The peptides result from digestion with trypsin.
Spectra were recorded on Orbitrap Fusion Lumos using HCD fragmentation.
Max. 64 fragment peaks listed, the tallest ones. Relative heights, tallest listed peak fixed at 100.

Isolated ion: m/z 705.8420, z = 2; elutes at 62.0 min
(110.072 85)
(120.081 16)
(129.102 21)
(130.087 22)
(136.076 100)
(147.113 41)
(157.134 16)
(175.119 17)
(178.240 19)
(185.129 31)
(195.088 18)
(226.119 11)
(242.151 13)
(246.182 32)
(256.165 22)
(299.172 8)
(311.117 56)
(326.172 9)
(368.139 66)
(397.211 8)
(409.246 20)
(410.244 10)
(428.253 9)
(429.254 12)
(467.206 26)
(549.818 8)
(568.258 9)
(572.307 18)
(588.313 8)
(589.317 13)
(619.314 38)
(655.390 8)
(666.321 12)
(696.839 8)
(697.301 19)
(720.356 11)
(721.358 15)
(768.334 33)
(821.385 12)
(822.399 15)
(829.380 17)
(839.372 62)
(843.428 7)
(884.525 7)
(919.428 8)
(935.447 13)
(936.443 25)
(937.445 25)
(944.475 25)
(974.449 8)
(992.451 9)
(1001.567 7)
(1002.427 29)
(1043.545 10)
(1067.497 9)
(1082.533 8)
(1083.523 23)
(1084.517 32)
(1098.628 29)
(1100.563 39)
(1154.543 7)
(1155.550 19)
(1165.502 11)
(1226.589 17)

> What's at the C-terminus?
Lysine, K.

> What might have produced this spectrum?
{"[Acetyl]-MHGVTEAAYYVK": "99%"}

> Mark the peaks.
imm(H) = 110.072, y1-H2O = 129.102, y1-NH3 = 130.087, imm(Y) = 136.076, y1 = 147.113, int. HG = 195.088, y2 = 246.182, b2 = 311.117, b3 = 368.139, y3 = 409.246, b4 = 467.206, b5 = 568.258, y4 = 572.307, y11(2+) = 619.314, precursor-H2O(2+) = 696.839, b6 = 697.301, b7 = 768.334, b8 = 839.372, y7 = 843.428, y8 = 944.475, b9 = 1002.427, y9 = 1043.545, y10 = 1100.563, b10 = 1165.502